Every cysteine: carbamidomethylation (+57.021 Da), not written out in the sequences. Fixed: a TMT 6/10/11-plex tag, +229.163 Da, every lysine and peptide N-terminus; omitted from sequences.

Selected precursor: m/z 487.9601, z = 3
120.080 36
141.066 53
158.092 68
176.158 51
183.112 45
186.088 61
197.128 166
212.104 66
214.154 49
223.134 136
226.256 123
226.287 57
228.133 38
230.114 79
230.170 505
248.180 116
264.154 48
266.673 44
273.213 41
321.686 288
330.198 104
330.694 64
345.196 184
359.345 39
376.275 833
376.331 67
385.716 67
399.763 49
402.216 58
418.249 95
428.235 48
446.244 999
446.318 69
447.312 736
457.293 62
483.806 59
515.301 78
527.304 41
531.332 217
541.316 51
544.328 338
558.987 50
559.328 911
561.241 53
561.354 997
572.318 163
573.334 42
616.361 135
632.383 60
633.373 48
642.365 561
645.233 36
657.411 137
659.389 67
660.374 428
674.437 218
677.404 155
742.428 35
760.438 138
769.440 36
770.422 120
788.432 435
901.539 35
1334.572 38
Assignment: DTLTQLNAK (confidence 0.99)
Elemental formula: C58[13C]8H114N14[15N]2O20
Monoisotopic mass: 1460.8604 Da
Matched intensity: 74%
Backbone bonds with an ion: 8 of 8
Organism: Homo sapiens
Precursor neutral mass: 1460.858 Da
Stretches of unproven order: none
Fragment matches: 376.275: y1, 447.312: y2, 561.354: y3, 674.437: y4, 345.196: b1, 446.244: b2, 559.328: b3, 660.374: b4, 788.432: b5, 544.328: y3-NH3, 657.411: y4-NH3, 428.235: b2-H2O, 541.316: b3-H2O, 642.365: b4-H2O, 770.422: b5-H2O, 418.249: a2, 531.332: a3, 632.383: a4, 760.438: a5, 158.092: int NA-CO, 186.088: int NA, 212.104: int TQ-H2O, 228.133: int LN, 230.114: int TQ, 230.170: whole tag

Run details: Organism of origin: Homo sapiens. The sample: strain: SaOS-2; material: osteosarcoma cells; tmt mix: MST4 overexpression and empty vector control, three replicates each. Digestion was done with trypsin. Tandem mass spectra were obtained on Orbitrap Fusion by means of HCD fragmentation.